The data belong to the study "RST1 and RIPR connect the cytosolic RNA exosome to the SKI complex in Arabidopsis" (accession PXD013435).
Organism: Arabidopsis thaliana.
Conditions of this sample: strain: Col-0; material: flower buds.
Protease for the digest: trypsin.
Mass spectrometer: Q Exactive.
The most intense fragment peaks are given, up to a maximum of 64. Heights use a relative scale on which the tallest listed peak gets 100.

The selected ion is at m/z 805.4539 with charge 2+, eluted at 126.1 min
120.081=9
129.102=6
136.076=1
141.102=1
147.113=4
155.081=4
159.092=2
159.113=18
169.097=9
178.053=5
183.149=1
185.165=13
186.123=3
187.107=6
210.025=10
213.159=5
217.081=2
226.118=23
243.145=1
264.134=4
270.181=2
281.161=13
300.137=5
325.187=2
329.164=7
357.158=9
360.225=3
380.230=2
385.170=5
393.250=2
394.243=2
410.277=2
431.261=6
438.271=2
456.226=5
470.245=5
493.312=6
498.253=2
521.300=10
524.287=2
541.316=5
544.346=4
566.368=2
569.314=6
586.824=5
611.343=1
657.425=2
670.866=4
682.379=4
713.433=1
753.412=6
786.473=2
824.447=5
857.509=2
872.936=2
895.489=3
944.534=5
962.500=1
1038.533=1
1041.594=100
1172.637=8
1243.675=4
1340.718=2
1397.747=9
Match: VIGPAMPSAELLAAAAK
Match probability: 0.99
Mods: none; Formula: C72H124N18O21S; Explained intensity: 67%; Cleavages seen: 13 of 16; Observed mass: 1608.893 Da
Marked peaks: 129.102 (y1-18) | 141.102 (internal PA-28) | 147.113 (y1) | 155.081 (internal GP) | 169.097 (internal PA) | 185.165 (a2) | 213.159 (b2) | 226.118 (internal GPA) | 270.181 (b3) | 300.137 (internal PAM) | 357.158 (internal GPAM) | 360.225 (y4) | 385.170 (internal PSAE) | 410.277 (a5) | 431.261 (y5) | 438.271 (b5) | 498.253 (internal PSAEL) | 521.300 (y11^2) | 541.316 (a6) | 544.346 (y6) | 569.314 (b6) | 586.824 (y12^2) | 611.343 (internal PSAELL) | 657.425 (y7) | 670.866 (y14^2) | 786.473 (y8) | 857.509 (y9) | 944.534 (y10) | 1041.594 (y11) | 1172.637 (y12) | 1243.675 (y13) | 1340.718 (y14) | 1397.747 (y15)